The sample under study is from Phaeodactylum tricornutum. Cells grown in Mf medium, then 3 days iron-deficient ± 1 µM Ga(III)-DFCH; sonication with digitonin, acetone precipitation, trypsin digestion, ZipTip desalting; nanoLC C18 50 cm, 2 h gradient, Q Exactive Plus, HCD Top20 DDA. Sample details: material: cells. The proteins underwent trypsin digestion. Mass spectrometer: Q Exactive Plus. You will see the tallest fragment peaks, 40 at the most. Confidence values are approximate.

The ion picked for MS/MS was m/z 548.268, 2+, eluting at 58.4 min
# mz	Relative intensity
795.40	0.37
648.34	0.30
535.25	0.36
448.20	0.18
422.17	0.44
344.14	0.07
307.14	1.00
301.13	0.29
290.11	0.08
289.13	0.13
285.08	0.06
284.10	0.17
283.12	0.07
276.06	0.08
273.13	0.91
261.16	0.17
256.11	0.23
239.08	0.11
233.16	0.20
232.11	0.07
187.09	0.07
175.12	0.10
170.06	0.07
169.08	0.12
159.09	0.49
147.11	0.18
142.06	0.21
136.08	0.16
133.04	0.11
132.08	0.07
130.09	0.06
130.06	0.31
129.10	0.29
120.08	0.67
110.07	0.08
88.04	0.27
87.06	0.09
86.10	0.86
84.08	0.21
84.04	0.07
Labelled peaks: 84.08 is imm K-NH3, 86.10 is imm L/I, 87.06 is a1, 88.04 is imm D, 120.08 is imm F, 129.10 is y1-H2O, 130.09 is y1-NH3, 133.04 is imm C(cam), 147.11 is y1, 159.09 is imm W, 233.16 is int FI-CO, 261.16 is int FI, 273.13 is a2, 276.06 is int DC[+57.0215], 283.12 is b2-H2O, 284.10 is b2-NH3, 289.13 is y2-H2O, 290.11 is y2-NH3, 301.13 is b2, 307.14 is y2, 422.17 is y3, 448.20 is b3, 535.25 is y4, 648.34 is y5, 795.40 is y6
Putative peptide: NWFIIDC[+57.0215]K
Assignment confidence: confident, 99%
Monoisotopic mass: 1094.5219 Da | Intensity explained: 82% | Cleavages seen: 6 of 7 | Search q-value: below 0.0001